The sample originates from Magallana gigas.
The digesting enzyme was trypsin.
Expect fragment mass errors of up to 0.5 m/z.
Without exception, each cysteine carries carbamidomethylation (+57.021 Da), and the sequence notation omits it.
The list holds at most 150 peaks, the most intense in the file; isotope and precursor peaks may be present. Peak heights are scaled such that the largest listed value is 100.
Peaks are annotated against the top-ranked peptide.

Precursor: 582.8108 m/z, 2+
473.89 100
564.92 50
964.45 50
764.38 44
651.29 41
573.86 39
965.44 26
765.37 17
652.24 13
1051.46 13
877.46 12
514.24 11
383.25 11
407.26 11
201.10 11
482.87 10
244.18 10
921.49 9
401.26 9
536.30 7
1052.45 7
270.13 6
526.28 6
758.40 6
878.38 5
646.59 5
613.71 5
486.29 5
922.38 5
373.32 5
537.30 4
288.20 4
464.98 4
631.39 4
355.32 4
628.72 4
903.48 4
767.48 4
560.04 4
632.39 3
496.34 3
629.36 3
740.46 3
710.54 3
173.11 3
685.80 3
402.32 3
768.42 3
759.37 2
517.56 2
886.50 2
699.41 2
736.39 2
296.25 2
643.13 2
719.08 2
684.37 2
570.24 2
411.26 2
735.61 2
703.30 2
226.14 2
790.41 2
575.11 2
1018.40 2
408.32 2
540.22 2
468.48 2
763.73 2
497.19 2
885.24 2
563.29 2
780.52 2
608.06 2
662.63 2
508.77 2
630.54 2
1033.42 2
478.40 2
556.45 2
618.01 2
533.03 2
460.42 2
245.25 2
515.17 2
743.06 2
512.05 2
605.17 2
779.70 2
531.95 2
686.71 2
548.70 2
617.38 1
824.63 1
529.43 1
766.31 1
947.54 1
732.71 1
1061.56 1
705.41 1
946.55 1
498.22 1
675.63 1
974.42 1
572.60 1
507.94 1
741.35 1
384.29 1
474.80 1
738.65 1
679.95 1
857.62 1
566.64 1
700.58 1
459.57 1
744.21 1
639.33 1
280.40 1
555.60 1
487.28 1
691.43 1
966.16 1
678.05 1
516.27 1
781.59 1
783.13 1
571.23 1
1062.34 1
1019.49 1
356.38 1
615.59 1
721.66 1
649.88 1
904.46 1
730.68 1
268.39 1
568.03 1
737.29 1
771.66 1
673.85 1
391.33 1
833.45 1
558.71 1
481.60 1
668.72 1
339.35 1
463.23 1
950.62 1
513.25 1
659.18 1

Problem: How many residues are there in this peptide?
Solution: The peptide is 10 residues long.

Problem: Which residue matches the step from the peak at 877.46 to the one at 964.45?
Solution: Here the gap is 86.99, a match for serine (S) with its residue mass of 87.03.

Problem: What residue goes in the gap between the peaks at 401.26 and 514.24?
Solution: A difference of 112.98 is observed; it matches leucine or isoleucine (L/I), residue mass 113.08.

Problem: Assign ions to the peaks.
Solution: {"473.89": "y8-H2O^2", "964.45": "y8", "764.38": "y6", "651.29": "y5", "573.86": "precursor-H2O^2", "965.44": "y8 isotope", "765.37": "y6 isotope", "652.24": "y5 isotope", "1051.46": "y9", "877.46": "y7", "514.24": "b5", "383.25": "b4-H2O", "407.26": "y3", "201.10": "b2", "482.87": "y8^2", "244.18": "y2", "921.49": "b8", "401.26": "b4", "536.30": "y4", "1052.45": "y9 isotope", "270.13": "b3-H2O", "526.28": "y9^2", "758.40": "b7", "878.38": "y7 isotope", "486.29": "a5", "922.38": "b8 isotope", "373.32": "a4", "288.20": "b3", "903.48": "b8-H2O", "496.34": "b5-H2O", "629.36": "b6", "740.46": "b7-H2O", "173.11": "a2", "402.32": "b4 isotope", "759.37": "b7 isotope", "408.32": "y3 isotope", "630.54": "b6 isotope", "515.17": "b5 isotope", "741.35": "b7-H2O isotope", "384.29": "b4-H2O isotope", "904.46": "b8-H2O isotope"}

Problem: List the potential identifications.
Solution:
* ISSLLDEYPK	very high, 99%